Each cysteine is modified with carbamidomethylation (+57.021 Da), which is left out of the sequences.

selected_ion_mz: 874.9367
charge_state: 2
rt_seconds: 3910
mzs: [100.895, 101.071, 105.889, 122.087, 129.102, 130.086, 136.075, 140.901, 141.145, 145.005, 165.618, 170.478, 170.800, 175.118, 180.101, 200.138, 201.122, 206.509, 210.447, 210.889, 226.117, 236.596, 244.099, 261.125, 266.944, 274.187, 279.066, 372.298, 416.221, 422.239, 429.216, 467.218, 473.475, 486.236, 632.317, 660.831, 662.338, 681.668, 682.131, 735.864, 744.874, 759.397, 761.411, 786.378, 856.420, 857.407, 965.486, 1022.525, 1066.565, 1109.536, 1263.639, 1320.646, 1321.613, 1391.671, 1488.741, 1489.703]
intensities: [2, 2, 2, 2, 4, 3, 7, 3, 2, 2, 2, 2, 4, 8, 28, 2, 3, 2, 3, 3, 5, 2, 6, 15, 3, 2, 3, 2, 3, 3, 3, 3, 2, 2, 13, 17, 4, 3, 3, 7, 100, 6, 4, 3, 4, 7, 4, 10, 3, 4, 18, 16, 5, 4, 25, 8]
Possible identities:
1) LM[+15.9949]PAGPGSGGFVTESAVR [0.99]
PTMs: oxidation on M2
Elemental formula: C75H121N21O25S
Calculated monoisotopic mass: 1747.8563 Da
Precursor mass error: +1.4 ppm
Bond coverage: 10 of 17
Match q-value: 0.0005
Measured neutral mass: 1747.859 Da
Order not shown by the fragments: L1-M2, P6-S8, G10-F11, T13-A16
Identified fragments: y1+ 175.12 | internal-VT 201.12 | internal-PAG 226.12 | b2+ 261.13 | y2+ 274.19 | b5-CH4SO+ 422.24 | b4+ 429.22 | b5+ 486.24 | y13++ 632.32 | y14++ 660.83 | y6+ 662.34 | y16-H2O++ 735.86 | y16++ 744.87 | y7+ 761.41 | y9+ 965.49 | y10+ 1022.53 | y13+ 1263.64 | y14+ 1320.65 | y15+ 1391.67 | y16+ 1488.74

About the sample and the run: Derived from Marchantia polymorpha. Sample details: run type: fraction series; material: thallus with rhizoids; pooled conditions: Tak-1, Tak-2, Mpfer-1, Mpmri-1; extract: strong cation exchange fractionation; fraction: SCX fraction 5. Peptides were produced with trypsin as the protease. Mass spectrometer: Q Exactive Plus. Fragmentation method: HCD.